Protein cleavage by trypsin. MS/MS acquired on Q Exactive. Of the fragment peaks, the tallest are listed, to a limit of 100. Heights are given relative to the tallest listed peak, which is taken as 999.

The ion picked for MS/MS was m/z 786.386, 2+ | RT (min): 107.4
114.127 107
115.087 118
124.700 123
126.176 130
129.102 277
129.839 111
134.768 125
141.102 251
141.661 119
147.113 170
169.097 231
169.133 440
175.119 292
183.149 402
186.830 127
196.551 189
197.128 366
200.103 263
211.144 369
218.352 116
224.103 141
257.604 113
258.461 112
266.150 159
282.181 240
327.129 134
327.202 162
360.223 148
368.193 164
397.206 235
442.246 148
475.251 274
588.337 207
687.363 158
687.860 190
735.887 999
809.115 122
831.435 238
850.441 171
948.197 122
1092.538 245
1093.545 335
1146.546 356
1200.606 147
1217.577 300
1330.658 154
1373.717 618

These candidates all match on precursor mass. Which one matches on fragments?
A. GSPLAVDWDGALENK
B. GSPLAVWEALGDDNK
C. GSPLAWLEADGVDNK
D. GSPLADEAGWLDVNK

Choice D (GSPLADEAGWLDVNK).

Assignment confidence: near certain, 99%
Fragment assignments: 129.102 y1-H2O, 147.113 y1, 224.103 b3-H2O, 360.223 y3, 475.251 y4, 588.337 y5, 831.435 y7, 1146.546 y10, 1217.577 y11, 1330.658 y12